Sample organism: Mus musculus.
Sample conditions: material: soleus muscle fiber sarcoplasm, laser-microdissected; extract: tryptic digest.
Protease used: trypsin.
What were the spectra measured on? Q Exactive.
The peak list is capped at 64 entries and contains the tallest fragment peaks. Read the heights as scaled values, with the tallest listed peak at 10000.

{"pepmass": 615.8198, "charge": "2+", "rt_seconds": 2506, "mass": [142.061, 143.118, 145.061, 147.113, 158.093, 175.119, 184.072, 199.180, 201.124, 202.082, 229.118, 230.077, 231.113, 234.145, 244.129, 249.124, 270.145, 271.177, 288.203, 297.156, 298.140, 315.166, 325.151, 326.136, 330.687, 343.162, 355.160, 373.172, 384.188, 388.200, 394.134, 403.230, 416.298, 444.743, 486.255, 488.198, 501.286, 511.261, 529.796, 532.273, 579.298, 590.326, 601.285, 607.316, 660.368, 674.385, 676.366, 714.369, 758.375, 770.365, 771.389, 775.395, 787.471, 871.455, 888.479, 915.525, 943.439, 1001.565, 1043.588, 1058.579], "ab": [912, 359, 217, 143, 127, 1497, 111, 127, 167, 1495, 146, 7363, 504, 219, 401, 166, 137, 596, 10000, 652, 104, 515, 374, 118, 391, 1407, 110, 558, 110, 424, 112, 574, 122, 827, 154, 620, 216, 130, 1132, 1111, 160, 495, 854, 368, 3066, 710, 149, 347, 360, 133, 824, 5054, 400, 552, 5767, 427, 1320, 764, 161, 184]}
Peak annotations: a1 145.061; y1-NH3 158.093; y1 175.119; internal ID-CO 201.124; a2 202.082; internal ID 229.118; b2 230.077; internal DK 244.129; y2-NH3 271.177; y2 288.203; a3 315.166; b3-H2O 325.151; y5++ 330.687; b3 343.162; internal DKE-H2O 355.160; internal DKE 373.172; y6++ 388.200; y3 403.230; y7++ 444.743; internal IDKE 486.255; internal DKED 488.198; y8++ 501.286; y9++ 529.796; y4 532.273; y5 660.368; y6-NH3 758.375; y6 775.395; y7-NH3 871.455; y7 888.479; b8 943.439; y8 1001.565; y9 1058.579
Best candidate: [+57.0215]-DGIIDKEDLR - likely, 75%; D[+57.0215]GIIDKEDLR - long shot, 15%